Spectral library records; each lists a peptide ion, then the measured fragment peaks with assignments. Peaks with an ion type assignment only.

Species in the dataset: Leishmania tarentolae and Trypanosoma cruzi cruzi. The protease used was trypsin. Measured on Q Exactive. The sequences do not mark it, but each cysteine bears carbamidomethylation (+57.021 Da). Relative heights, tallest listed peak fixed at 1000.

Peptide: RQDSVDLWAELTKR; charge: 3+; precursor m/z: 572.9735
159.092   1000 immonium W | 173.092   38 AE-CO internal
175.119   196 y1 | 201.087   40 AE internal
215.104   43 VD internal | 215.139   49 LT internal
258.125   44 WA internal | 404.263   108 y3
487.226   93 b4 | 517.348   168 y4
586.293   47 b5 | 646.386   228 y5
700.406   44 y6-NH3 | 701.321   523 b6
717.429   435 y6 | 814.406   397 b7
903.514   100 y7 | 1000.494   48 b8
Match confidence: 99%

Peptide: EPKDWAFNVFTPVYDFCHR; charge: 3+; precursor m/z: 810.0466
169.134   306 PV-CO internal | 175.119   130 y1
186.124   67 NV-CO internal | 191.118   17 AF-CO internal
197.129   148 PV internal | 199.108   44 a2
209.092   25 b2-H2O | 214.119   40 NV internal
219.114   14 AF internal | 219.150   32 VF-CO internal
221.128   35 FT-CO internal | 226.156   27 PK internal
247.144   27 VF internal | 249.123   99 FT internal
258.123   16 WA internal | 262.119   145 FN internal
298.177   25 TPV internal | 302.113   20 DW internal
312.178   51 y2 | 333.156   27 AFN internal
337.187   43 b3-H2O | 348.193   35 VFT internal
360.192   23 PVY internal | 361.189   49 FNV internal
373.153   20 DWA internal | 432.226   24 AFNV internal
449.187   15 y6(2+) | 452.214   90 b4-H2O
472.210   47 y3 | 475.221   45 PVYD internal
501.250   22 KDWA internal | 535.260   17 b9-H2O(2+)
547.249   65 y8(2+) | 597.775   14 y9(2+)
619.276   285 y4 | 638.294   50 b5-H2O
709.332   203 b6-H2O | 717.277   16 y5-NH3
727.348   18 b6 | 734.304   160 y5
856.400   111 b7-H2O | 874.414   25 b7
880.353   24 y6-NH3 | 897.367   439 y6
970.445   140 b8-H2O | 988.451   96 b8
996.437   159 y7 | 1069.505   78 b9-H2O
1075.473   19 y8-H2O | 1076.461   48 y8-NH3
1087.528   62 b9 | 1093.489   1000 y8
1194.540   222 y9 | 1216.585   32 b10-H2O
1234.603   21 b10 | 1323.589   18 y10-H2O
1335.640   29 b11 | 1341.604   158 y10
1440.690   18 y11
Match confidence: 99%

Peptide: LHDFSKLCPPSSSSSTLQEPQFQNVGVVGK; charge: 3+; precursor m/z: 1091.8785
226.117   86 PQ internal | 242.148   58 LQ internal
251.150   292 b2 | 303.202   182 y3
366.174   168 b3 | 459.293   273 y5
501.244   85 b8(2+) | 513.245   60 b4
558.356   69 y6 | 586.825   111 y11(2+)
587.329   118 y11(2+) 13C | 600.277   63 b5
615.289   75 PQFQN internal | 672.409   82 y7
728.371   94 b6 | 800.459   151 y8
807.369   55 b15-NH3(2+) | 823.439   79 b7-H2O
841.451   71 b7 | 857.399   154 b16-H2O(2+)
866.403   113 b16(2+) | 947.529   145 y9
977.962   78 b18-H2O(2+) | 986.973   86 b18(2+)
987.475   132 b18(2+) 13C | 1001.482   481 b8
1051.497   172 b19(2+) | 1098.550   80 b9
1137.060   87 y22(2+) | 1172.639   1000 y11
1301.679   218 y12 | 1412.718   149 y13-NH3
1429.723   120 y13 | 1542.834   59 y14
2101.992   80 b19 | 2102.988   127 b19 13C
Match confidence: 99%

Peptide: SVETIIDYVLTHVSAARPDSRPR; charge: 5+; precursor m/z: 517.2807
187.107   645 b2 | 201.123   174 VE-CO internal
213.087   172 PD internal | 229.118   266 VE internal
258.155   638 y4(2+) | 279.095   321 DY internal
378.163   264 DYV internal | 392.181   214 IDY internal
515.299   202 y4 | 521.622   450 y14(3+)
554.642   268 y15(3+) | 556.801   299 y10(2+)
606.334   412 y11(2+) | 608.997   427 y16(3+)
609.330   559 y16(3+) 13C | 647.339   919 y17(3+)
674.863   218 y12(2+) | 675.363   244 y12(2+) 13C
685.040   467 y18(3+) | 725.389   855 y13(2+)
772.929   197 y14-H2O(2+) | 773.417   286 y14-NH3(2+)
781.920   1000 y14(2+)
Match confidence: 99%